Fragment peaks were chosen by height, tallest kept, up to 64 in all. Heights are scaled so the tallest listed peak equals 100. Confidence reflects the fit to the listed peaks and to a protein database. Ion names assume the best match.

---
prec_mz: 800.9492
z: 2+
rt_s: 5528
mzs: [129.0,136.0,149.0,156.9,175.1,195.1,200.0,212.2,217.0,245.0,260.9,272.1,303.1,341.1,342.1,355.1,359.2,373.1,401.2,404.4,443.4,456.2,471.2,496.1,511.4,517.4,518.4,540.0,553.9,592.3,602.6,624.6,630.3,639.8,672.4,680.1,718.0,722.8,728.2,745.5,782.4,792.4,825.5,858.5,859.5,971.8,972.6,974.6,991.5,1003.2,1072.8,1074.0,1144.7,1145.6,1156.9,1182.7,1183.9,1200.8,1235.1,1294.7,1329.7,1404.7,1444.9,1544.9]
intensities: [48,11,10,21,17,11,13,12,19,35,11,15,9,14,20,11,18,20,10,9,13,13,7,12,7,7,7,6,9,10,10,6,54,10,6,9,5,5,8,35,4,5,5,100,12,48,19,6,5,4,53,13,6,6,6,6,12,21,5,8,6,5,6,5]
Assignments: y(7) = 858.5, b(6) = 630.3, y(9) = 1072.8, a(2) = 129.0, y(8) = 971.8, y(6) = 745.5, b(2) = 156.9, y(10) = 1200.8, a(4) = 373.1, y(8) isotope = 972.6, y(1) = 175.1, b(3) = 272.1, y(7) isotope = 859.5, b(4) = 401.2, y(2) = 303.1, y(3) = 404.4, y(4) = 517.4, b(5)-H2O = 511.4, y(10)-H2O = 1182.7, y(12) = 1444.9, y(11) = 1329.7, y(12)²⁺ = 722.8
Peptide call: GVDEQTIIDILTKR, 99%
Mods: none; Formula: C69H121N19O24; Precursor error: +0.4 ppm; Matched intensity: 56%; Backbone bonds with an ion: 11 of 13; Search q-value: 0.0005; Measured neutral mass: 1599.884 Da; Order not fixed by the main ion series: G1-V2, D9-I10

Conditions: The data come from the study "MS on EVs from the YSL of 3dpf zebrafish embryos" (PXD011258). The sample analysed here came from Danio rerio. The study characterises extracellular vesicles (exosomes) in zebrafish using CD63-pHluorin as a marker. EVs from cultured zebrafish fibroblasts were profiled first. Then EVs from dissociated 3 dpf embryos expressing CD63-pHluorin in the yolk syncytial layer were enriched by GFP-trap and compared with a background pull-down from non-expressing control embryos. Digestion protease: trypsin. Which instrument and fragmentation? LTQ Orbitrap and HCD. The fragment scans are low resolution (about ±0.5 m/z).